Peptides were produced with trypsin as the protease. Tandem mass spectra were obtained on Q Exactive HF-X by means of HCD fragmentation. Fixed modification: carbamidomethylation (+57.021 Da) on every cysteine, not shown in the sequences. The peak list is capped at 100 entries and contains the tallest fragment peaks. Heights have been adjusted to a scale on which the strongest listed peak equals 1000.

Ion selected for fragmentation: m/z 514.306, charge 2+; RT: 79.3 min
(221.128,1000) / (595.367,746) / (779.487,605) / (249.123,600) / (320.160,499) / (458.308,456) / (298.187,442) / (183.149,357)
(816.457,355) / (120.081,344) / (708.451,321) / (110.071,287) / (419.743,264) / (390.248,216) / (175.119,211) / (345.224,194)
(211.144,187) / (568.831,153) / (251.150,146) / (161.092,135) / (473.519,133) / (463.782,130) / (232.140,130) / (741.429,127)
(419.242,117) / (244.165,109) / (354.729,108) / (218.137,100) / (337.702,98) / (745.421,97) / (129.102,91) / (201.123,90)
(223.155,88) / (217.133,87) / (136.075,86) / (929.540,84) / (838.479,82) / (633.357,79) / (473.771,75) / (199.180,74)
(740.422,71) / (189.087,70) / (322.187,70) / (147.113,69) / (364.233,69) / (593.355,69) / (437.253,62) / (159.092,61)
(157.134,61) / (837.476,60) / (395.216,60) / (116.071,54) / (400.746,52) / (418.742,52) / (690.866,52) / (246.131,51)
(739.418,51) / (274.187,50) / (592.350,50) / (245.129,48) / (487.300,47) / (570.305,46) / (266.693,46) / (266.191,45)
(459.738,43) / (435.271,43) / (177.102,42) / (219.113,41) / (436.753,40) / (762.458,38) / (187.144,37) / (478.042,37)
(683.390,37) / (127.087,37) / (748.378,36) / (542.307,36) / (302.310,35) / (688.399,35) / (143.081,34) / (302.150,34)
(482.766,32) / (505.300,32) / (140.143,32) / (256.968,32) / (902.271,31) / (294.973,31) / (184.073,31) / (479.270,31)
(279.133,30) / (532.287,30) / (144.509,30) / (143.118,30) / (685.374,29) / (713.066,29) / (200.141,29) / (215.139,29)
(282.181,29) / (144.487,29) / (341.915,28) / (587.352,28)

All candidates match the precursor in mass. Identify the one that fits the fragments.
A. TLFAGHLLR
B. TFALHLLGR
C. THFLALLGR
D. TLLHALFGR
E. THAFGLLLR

B, i.e. TFALHLLGR. Ion matches (b and y): 6 for A, 15 for B, 7 for C, 4 for D and 3 for E.

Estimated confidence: confident, 99%
Fragment annotation:
y1 175.119
y2 232.140
y3 345.224
y4 458.308
y5 595.367
y5++ 298.187
y6 708.451
y6++ 354.729
y7 779.487
y7++ 390.248
y8++ 463.782
b2 249.123
b3 320.160
b5 570.305
b6 683.390
y7-NH3 762.458
b3-H2O 302.150
a2 221.128
a5 542.307
prec-H2O++ 505.300
int FA 219.113
int LH-CO 223.155
int LH 251.150
int ALH 322.187
int LHL 364.233
int ALHL 435.271
Imm-H 110.071
Imm-F 120.081